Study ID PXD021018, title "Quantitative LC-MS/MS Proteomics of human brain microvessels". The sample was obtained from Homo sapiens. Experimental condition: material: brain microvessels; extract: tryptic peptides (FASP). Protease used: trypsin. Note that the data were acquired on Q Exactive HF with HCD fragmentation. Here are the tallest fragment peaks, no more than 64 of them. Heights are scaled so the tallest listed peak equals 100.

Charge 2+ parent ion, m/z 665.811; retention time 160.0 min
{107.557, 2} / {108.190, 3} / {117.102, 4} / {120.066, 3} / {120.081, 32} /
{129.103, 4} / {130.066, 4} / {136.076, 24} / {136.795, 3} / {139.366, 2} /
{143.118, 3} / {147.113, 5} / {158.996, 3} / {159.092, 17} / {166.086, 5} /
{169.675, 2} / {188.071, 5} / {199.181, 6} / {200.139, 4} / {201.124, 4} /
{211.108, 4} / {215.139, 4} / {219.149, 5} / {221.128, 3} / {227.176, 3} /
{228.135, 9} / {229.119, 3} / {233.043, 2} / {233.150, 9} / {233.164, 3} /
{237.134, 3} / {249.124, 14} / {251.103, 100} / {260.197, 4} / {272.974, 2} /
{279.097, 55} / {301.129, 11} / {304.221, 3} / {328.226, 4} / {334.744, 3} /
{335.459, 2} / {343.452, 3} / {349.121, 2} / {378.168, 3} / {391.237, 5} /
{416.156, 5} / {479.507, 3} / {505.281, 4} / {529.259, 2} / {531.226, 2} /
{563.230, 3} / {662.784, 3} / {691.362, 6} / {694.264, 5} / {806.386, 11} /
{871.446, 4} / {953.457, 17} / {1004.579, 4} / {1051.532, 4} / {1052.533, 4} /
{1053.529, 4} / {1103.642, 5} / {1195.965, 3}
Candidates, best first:
1) DYVFDWNMLK, probability 99%
Elemental formula: C63H87N13O17S
Share of listed intensity explained: 65%
Backbone bonds with an ion: 8 of 9
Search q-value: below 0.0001
Precursor neutral mass: 1329.607 Da
Termini: one end was not made by the enzyme
What each peak is:
y1 +K 147.113
y2 +L 260.197
y3 +M 391.237
y4 +N 505.281
y5 +W 691.362
y6 +D 806.386
y7 +F 953.457
y8 +V 1052.533
b2 +DY 279.097
b3 +V 378.168
y1-H2O 129.103
a2 251.103
int(WN) 301.129
int(DWN) 416.156
int(FDWN) 563.230
F immonium 120.081
Y immonium 136.076
W immonium 159.092
y8 isotope 1053.529